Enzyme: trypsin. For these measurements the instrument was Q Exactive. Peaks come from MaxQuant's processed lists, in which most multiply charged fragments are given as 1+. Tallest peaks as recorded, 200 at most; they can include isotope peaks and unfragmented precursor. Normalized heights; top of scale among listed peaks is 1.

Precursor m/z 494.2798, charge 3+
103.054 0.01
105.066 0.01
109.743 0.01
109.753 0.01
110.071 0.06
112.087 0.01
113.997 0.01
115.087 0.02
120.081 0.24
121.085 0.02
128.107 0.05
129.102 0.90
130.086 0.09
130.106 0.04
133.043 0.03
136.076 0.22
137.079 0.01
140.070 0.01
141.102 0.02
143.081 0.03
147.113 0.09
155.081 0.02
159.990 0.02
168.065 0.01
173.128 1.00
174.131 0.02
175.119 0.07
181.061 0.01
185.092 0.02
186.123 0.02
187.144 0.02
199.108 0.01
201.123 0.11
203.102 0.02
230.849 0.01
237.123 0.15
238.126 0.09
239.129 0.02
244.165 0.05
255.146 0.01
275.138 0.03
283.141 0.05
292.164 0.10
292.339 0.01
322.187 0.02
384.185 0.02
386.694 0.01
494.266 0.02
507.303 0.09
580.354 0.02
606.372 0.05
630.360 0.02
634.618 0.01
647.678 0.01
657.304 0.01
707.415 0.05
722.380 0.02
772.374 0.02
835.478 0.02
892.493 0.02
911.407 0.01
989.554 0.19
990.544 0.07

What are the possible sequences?
SIYKPGQTVK(cam)FR
Reliability: 90%
Also possible: none close

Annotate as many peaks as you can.
175.119 (y(1)), 322.187 (y(2)), 507.303 (y(3)), 606.372 (y(4)), 707.415 (y(5)), 835.478 (y(6)), 892.493 (y(7)), 989.554 (y(8)), 201.123 (b(2)), 173.128 (a(2)), 155.081 (internal-PG), 283.141 (internal-PGQ), 292.164 (internal-YK), 384.185 (internal-PGQT), 112.087 (imm(R-NH3)), 120.081 (imm(F)), 136.076 (imm(Y)), 121.085 (imm(F)+i), 137.079 (imm(Y)+i), 174.131 (a(2)+i)

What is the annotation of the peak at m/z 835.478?
m/z 835.478 is assigned as y(6), that is, the last 6 residues (QTVKFR), charge 1+.

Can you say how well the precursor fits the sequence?
That is an error of -1.5 ppm, since the calculated m/z is 494.2805.

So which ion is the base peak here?
The peak at m/z 173.128 is a(2): the first 2 residues (SI), charge 1+, minus CO.